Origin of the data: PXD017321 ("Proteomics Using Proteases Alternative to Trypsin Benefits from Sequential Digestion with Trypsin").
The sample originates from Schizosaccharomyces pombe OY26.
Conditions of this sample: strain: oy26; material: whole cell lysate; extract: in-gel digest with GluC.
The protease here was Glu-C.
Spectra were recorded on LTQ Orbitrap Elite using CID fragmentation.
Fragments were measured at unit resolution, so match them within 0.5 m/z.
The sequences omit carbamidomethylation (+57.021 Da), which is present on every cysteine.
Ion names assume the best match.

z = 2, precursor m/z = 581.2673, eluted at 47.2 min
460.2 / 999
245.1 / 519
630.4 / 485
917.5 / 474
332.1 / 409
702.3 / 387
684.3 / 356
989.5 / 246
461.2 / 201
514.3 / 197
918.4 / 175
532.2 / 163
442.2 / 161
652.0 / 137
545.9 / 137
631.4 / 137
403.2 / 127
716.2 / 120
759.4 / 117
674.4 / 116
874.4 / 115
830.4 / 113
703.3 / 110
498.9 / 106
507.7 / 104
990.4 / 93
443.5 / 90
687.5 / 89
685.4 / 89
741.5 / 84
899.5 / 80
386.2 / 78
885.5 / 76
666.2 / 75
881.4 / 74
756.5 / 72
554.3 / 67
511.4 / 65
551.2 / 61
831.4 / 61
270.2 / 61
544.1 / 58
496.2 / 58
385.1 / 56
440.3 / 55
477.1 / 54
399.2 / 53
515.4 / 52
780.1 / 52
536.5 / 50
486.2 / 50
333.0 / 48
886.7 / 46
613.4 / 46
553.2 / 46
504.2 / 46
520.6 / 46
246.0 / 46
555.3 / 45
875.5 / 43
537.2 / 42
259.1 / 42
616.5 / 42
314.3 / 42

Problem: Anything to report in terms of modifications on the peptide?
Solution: The answer is no.

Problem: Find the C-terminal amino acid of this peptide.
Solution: E (glutamate).

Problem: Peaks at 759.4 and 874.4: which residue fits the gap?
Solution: Measured gap 115.0 versus residue mass 115.0: a match to aspartate (D).

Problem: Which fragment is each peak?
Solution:
* 245.1 = y2
* 270.2 = b3-18
* 332.1 = y3
* 385.1 = b4-18
* 403.2 = b4
* 442.2 = y4-18
* 460.2 = y4
* 461.2 = y4 isotope
* 504.2 = a5
* 532.2 = b5
* 545.9 = y10^2
* 613.4 = y6-17
* 630.4 = y6
* 631.4 = y6 isotope
* 684.3 = b7-18
* 685.4 = b7-18 isotope
* 702.3 = b7
* 703.3 = b7 isotope
* 741.5 = y7-18
* 759.4 = y7
* 830.4 = b8
* 831.4 = b8 isotope
* 874.4 = y8
* 875.5 = y8 isotope
* 899.5 = b9-18
* 917.5 = b9
* 918.4 = b9 isotope
* 989.5 = y9
* 990.4 = y9 isotope

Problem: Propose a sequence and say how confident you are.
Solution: ATDDEGIKSPE
Est. probability: 0.99
Other candidates: none

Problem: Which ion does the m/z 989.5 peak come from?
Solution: Peak at m/z 989.5, assigned y9: the last 9 residues (DDEGIKSPE), charge 1+.

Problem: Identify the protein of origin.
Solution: Probable pyridoxamine 5'-phosphate oxidase (SPAC1093.02, Q9UTQ1), residues 47 to 57.